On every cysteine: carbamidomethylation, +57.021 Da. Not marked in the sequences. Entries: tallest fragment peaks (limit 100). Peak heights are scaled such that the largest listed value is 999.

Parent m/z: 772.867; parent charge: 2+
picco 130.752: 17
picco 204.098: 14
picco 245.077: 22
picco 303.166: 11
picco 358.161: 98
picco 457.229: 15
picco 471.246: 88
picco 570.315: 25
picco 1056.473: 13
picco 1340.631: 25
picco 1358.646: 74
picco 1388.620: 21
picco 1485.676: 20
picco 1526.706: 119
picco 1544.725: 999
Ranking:
  RPWAEGTEEGARW (90%)
Modified residues: none
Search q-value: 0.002
Source protein: Protein OS-9 (OS9, Q13438)
Organism: Homo sapiens
Order not fixed by the main ion series: P2-E9, G10-R12
Matched peaks:
1544.725,prec
471.246,y4-H2O
1340.631,b12
1388.620,y12
1056.473,b9

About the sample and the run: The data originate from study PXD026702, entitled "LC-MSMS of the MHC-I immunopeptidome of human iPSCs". This one is from Homo sapiens. No protease was added before measurement. MS/MS acquired on Q Exactive HF.